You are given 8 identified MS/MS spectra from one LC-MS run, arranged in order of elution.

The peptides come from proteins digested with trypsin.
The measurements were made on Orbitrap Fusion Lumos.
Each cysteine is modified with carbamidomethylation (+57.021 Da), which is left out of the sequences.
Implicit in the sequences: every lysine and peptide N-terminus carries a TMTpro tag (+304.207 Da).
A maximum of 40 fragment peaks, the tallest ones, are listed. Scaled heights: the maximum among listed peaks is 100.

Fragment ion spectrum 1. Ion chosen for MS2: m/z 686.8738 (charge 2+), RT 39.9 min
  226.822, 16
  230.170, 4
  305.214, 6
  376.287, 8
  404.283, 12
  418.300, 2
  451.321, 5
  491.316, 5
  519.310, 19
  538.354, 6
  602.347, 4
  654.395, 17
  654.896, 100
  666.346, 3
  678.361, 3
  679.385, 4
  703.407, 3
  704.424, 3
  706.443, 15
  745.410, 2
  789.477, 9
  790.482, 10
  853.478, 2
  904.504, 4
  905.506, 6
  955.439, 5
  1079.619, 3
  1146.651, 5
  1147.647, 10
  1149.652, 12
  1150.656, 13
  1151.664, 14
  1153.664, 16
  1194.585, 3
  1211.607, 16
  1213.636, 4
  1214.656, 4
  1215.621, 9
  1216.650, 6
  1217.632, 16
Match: LGNNPNFHR [good, 90%]
Order not shown by the fragments: G2-N4, P5-R9
Peak labels:
| m/z | ion |
|---|---|
| 305.214 | cleaved tag |
| 955.439 | y8 |
| 678.361 | precursor-NH3(2+) |
| 703.407 | b4 |
| 418.300 | b1 |

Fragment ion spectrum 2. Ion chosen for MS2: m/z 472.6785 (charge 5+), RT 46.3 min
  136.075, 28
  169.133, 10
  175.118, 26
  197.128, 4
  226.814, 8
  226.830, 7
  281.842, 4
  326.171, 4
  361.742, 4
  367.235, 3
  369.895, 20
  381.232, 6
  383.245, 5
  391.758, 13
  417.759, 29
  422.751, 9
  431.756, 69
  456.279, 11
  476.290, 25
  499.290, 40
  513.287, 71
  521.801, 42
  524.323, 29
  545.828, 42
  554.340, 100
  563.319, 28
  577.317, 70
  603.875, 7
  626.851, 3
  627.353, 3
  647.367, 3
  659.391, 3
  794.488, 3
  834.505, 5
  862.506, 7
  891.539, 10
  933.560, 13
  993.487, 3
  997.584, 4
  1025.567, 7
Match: RVGGSTYQVPVEVRPVRR [good, 90%]
Order not shown by the fragments: R1-S5, P10-V11, V13-R17
Peak labels:
| m/z | ion |
|---|---|
| 554.340 | y9(2+) |
| 513.287 | b7(2+) |
| 577.317 | b8(2+) |
| 431.756 | b6(2+) |
| 545.828 | y9-NH3(2+) |
| 136.075 | imm. Y |
| 175.118 | y1 |
| 369.895 | y9(3+) |
| 391.758 | y6(2+) |
| 456.279 | y7(2+) |
| 169.133 | int VP-CO |
| 422.751 | b6-H2O(2+) |
| 603.875 | y10(2+) |
| 1025.567 | b7 |
| 862.506 | b6 |
| 381.232 | b5(2+) |
| 383.245 | y6-NH3(2+) |
| 834.505 | a6 |
| 197.128 | int VP |
| 326.171 | int PVE |
| 659.391 | y11-NH3(2+) |
| 627.353 | b9(2+) 13C |
| 626.851 | b9(2+) |

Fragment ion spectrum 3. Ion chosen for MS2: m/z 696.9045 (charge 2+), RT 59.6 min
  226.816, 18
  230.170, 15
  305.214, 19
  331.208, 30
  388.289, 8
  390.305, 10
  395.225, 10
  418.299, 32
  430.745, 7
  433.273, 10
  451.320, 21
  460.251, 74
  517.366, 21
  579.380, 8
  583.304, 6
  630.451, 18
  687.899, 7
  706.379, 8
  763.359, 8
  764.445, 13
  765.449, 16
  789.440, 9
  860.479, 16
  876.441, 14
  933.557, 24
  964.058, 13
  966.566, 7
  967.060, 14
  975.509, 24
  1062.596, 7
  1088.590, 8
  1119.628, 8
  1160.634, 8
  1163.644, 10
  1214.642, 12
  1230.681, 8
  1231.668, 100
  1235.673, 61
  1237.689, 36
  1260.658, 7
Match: LVITSDEGVR [firm, 99%]
Order not shown by the fragments: T4-D6, V9-R10
Peak labels:
| m/z | ion |
|---|---|
| 460.251 | y4 |
| 418.299 | b1 |
| 331.208 | y3 |
| 975.509 | y9 |
| 933.557 | b6 |
| 517.366 | b2 |
| 305.214 | cleaved tag |
| 630.451 | b3 |
| 876.441 | y8 |
| 390.305 | a1 |
| 763.359 | y7 |
| 1119.628 | b8 |
| 1062.596 | b7 |
| 687.899 | precursor-H2O(2+) |

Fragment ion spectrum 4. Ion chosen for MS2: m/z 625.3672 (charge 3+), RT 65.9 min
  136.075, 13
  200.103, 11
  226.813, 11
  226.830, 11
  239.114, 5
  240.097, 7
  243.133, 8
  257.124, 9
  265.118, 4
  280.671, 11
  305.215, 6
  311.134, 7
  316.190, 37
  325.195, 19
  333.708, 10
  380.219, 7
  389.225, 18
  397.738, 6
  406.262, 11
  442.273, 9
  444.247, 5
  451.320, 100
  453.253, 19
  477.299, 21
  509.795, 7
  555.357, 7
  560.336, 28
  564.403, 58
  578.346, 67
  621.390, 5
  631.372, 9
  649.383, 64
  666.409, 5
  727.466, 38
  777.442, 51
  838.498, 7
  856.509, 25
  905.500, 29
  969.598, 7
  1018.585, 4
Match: TATAQQLEYLK [firm, 99%]
Order not shown by the fragments: none
Peak labels:
| m/z | ion |
|---|---|
| 451.320 | y1 |
| 578.346 | b3 |
| 649.383 | b4 |
| 564.403 | y2 |
| 777.442 | b5 |
| 727.466 | y3 |
| 905.500 | b6 |
| 560.336 | b3-H2O |
| 856.509 | y4 |
| 477.299 | b2 |
| 136.075 | imm. Y |
| 200.103 | int AQ |
| 406.262 | b1 |
| 631.372 | b4-H2O |
| 257.124 | int QQ |
| 243.133 | int LE |
| 969.598 | y5 |
| 838.498 | y4-H2O |
| 305.215 | cleaved tag |
| 621.390 | a4 |
| 1018.585 | b7 |

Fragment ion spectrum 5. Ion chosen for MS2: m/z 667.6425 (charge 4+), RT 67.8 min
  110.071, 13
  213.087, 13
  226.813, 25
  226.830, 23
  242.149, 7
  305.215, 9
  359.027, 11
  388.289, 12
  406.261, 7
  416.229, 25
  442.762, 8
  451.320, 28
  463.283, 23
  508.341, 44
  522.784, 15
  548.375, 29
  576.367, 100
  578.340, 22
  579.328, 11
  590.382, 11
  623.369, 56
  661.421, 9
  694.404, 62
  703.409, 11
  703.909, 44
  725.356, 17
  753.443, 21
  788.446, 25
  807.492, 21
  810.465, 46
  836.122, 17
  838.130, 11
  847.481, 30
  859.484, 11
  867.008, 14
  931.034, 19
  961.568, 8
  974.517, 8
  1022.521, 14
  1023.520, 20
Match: TGIPDADKVNIQIADGK [firm, 99%]
Order not shown by the fragments: P4-D5
Peak labels:
| m/z | ion |
|---|---|
| 576.367 | b3 |
| 694.404 | y4 |
| 623.369 | y3 |
| 810.465 | b10(2+) |
| 703.909 | b8(2+) |
| 508.341 | y2 |
| 548.375 | a3 |
| 451.320 | y1 |
| 788.446 | b5 |
| 463.283 | b2 |
| 753.443 | b9(2+) |
| 807.492 | y5 |
| 931.034 | b12(2+) |
| 867.008 | b11(2+) |
| 213.087 | int PD |
| 859.484 | b6 |
| 305.215 | cleaved tag |
| 974.517 | b7 |
| 406.261 | b1 |
| 242.149 | int IQ |

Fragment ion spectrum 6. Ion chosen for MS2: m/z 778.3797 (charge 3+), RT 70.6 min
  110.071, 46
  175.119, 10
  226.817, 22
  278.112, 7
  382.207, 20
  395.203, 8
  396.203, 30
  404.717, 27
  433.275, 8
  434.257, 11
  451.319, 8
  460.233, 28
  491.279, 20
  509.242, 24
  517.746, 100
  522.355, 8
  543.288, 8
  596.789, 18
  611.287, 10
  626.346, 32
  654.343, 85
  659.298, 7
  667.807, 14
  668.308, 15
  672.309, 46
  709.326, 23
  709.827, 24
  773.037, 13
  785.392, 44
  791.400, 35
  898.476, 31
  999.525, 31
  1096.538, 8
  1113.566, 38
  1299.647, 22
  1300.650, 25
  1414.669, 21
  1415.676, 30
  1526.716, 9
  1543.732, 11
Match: EGYHQDWNTLIYNYGR [firm, 99%]
Order not shown by the fragments: Y14-G15
Peak labels:
| m/z | ion |
|---|---|
| 517.746 | b6(2+) |
| 654.343 | b3 |
| 672.309 | y5 |
| 110.071 | imm. H |
| 785.392 | y6 |
| 1113.566 | y9 |
| 791.400 | b4 |
| 626.346 | a3 |
| 898.476 | y7 |
| 999.525 | y8 |
| 1415.676 | y11 13C |
| 396.203 | b4(2+) |
| 460.233 | b5(2+) |
| 1300.650 | y10 13C |
| 709.827 | b9-H2O(2+) 13C |
| 509.242 | y4 |
| 709.326 | b9-H2O(2+) |
| 1299.647 | y10 |
| 1414.669 | y11 |
| 491.279 | b2 |
| 668.308 | b8(2+) 13C |
| 667.807 | b8(2+) |
| 434.257 | b1 |
| 175.119 | y1 |
| 395.203 | y3 |
| 1096.538 | y9-NH3 |
| 278.112 | int YN |
| 659.298 | b8-NH3(2+) |

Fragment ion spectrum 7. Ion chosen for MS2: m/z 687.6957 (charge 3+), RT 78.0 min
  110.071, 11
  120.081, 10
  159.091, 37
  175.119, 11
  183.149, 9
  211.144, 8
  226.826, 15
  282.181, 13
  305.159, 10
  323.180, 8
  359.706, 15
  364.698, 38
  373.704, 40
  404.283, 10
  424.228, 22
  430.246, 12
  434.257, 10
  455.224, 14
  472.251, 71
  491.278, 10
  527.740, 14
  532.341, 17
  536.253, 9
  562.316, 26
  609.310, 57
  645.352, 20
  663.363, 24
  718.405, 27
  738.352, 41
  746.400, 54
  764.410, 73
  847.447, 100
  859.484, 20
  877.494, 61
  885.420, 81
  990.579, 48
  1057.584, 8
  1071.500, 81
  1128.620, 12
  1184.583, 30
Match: EGATTLLWFEHPAER [firm, 99%]
Order not shown by the fragments: P12-E14
Peak labels:
| m/z | ion |
|---|---|
| 1071.500 | y8 |
| 885.420 | y7 |
| 764.410 | b5 |
| 472.251 | y4 |
| 877.494 | b6 |
| 609.310 | y5 |
| 746.400 | b5-H2O |
| 990.579 | b7 |
| 738.352 | y6 |
| 159.091 | imm. W |
| 1184.583 | y9 |
| 562.316 | b3 |
| 663.363 | b4 |
| 859.484 | b6-H2O |
| 645.352 | b4-H2O |
| 527.740 | y8-NH3(2+) |
| 455.224 | y4-NH3 |
| 110.071 | imm. H |
| 175.119 | y1 |
| 305.159 | y5(2+) |
| 120.081 | imm. F |
| 491.278 | b2 |
| 434.257 | b1 |
| 536.253 | y8(2+) |

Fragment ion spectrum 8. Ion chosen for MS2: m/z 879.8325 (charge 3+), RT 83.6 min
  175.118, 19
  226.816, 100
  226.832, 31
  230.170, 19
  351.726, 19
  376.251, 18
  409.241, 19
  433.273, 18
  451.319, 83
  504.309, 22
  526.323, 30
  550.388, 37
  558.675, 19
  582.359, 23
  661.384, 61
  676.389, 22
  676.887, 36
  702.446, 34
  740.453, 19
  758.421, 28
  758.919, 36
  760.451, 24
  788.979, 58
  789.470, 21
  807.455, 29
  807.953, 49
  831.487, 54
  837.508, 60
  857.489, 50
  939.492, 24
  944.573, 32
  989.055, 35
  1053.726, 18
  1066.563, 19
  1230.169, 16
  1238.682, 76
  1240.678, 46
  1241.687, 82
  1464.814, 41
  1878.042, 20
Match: GALDVGATAINEEMKLAAVR [good, 90%]
Order not shown by the fragments: G1-A2, L3-D4, G6-I10, N11-V19
Peak labels:
| m/z | ion |
|---|---|
| 661.384 | b4 |
| 1464.814 | y10 |
| 989.055 | y16(2+) |
| 760.451 | b5 |
| 1878.042 | y15 |
| 175.118 | y1 |
| 433.273 | b2 |